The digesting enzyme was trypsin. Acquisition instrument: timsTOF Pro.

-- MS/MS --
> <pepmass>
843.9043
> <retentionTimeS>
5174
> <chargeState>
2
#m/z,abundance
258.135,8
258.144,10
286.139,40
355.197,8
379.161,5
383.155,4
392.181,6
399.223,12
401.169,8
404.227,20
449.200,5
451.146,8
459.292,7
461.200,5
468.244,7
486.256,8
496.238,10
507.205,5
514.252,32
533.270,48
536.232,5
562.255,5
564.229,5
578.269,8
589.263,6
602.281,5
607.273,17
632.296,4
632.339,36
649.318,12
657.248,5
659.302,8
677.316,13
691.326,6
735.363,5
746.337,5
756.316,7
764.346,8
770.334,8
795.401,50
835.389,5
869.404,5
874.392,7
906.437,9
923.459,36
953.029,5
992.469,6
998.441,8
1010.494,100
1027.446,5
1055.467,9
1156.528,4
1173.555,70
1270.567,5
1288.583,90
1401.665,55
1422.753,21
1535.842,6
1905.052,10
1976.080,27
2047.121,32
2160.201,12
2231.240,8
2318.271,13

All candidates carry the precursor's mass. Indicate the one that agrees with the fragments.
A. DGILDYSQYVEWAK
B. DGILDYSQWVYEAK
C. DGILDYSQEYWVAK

The peptide is DGILDYSQYVEWAK (A). b and y ions with a match: 15 for A, 11 for B and 11 for C.

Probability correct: 0.99
Ions assigned:
* 258.144 = a3
* 286.139 = b3
* 379.161 = internal YSQ
* 392.181 = internal LDY
* 399.223 = b4
* 404.227 = y3
* 486.256 = a5
* 496.238 = b5-H2O
* 514.252 = b5
* 533.270 = y4
* 632.339 = y5
* 649.318 = a6
* 659.302 = b6-H2O
* 677.316 = b6
* 746.337 = b7-H2O
* 764.346 = b7
* 795.401 = y6
* 835.389 = prec-NH3++
* 874.392 = b8-H2O
* 906.437 = y7-NH3
* 923.459 = y7
* 1010.494 = y8
* 1055.467 = b9
* 1156.528 = y9-NH3
* 1173.555 = y9
* 1270.567 = y10-H2O
* 1288.583 = y10
* 1401.665 = y11